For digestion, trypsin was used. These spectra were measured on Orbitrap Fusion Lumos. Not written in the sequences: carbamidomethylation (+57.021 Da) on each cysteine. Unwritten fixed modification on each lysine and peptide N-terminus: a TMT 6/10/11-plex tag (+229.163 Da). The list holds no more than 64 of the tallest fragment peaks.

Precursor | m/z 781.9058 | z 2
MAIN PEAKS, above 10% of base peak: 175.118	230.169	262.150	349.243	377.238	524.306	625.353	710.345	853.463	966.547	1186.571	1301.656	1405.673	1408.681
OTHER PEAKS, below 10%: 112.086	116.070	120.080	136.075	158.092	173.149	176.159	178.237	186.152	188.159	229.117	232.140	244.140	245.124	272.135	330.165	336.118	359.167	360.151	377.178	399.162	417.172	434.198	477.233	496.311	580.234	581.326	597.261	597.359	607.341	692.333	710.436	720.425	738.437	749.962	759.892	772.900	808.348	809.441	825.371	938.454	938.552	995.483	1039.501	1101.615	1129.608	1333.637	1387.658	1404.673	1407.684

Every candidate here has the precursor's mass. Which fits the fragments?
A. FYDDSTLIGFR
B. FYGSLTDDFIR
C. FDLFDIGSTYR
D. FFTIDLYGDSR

D. Totals of matched b and y ions: 3 for A, 3 for B, 3 for C and 18 for D.

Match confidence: 0.99
Interpreted peaks: y_1 (175.118), y_2 (262.150), y_3 (377.178), y_4 (434.198), y_5 (597.261), y_6 (710.345), y_7 (825.371), y_8 (938.454), y_9 (1039.501), y_10 (1186.571), b_1 (377.238), b_2 (524.306), b_3 (625.353), b_4 (738.437), b_5 (853.463), b_6 (966.547), b_7 (1129.608), b_9 (1301.656), y_1-NH3 (158.092), y_2-H2O (244.140), y_2-NH3 (245.124), y_3-H2O (359.167), y_3-NH3 (360.151), y_4-NH3 (417.172), y_5-NH3 (580.234), y_6-H2O (692.333), y_7-NH3 (808.348), b_3-H2O (607.341), b_4-H2O (720.425), a_1 (349.243), a_2 (496.311), a_3 (597.359), a_6 (938.552), a_7 (1101.615), parent-H2O(2+) (772.900), int ID (229.117), int TID (330.165), int YGD (336.118), int FTID (477.233), Imm-R-NH3 (112.086), Imm-F (120.080), Imm-Y (136.075), tag ion (230.169)